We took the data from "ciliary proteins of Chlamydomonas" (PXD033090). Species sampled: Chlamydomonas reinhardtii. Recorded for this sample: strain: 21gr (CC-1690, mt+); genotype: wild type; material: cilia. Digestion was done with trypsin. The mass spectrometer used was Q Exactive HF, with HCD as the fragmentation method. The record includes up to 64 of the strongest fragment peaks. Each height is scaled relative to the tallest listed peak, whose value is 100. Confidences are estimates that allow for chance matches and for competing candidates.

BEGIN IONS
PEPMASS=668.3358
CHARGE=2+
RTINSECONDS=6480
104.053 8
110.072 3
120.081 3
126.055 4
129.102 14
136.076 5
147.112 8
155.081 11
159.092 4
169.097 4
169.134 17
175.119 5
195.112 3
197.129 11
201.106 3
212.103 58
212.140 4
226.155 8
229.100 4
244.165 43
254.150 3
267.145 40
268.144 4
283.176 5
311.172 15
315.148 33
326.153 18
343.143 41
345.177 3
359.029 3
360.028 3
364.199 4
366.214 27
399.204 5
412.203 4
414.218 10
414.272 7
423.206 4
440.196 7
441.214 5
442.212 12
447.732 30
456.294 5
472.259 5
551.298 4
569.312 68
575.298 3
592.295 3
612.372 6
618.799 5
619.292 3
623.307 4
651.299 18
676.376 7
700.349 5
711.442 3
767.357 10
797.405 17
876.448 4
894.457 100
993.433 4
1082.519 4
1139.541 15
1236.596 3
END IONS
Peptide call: VPGGMPPMPPMPK - 99%
Calculated mass: 1334.6549 Da
Bond coverage: 11 of 12
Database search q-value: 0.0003
Organism: Chlamydomonas reinhardtii
Observed mass: 1334.657 Da
Matched peaks: 147.112 y1, 244.165 y2, 472.259 y4, 569.312 y5, 700.349 y6, 797.405 y7, 399.204 y7++, 894.457 y8, 447.732 y8++, 1082.519 y10, 1139.541 y11, 1236.596 y12, 618.799 y12++, 197.129 b2, 254.150 b3, 311.172 b4, 442.212 b5, 767.357 b8, 129.102 y1-H2O, 169.134 a2, 226.155 a3, 283.176 a4, 414.218 a5, 155.081 internal PG, 195.112 internal PP, 201.106 internal MP-CO, 212.103 internal PGG, 229.100 internal MP, 326.153 internal MPP, 343.143 internal PGGM, 423.206 internal PPMP, 440.196 internal PGGMP, 651.299 internal PPMPPM, 104.053 imm(M)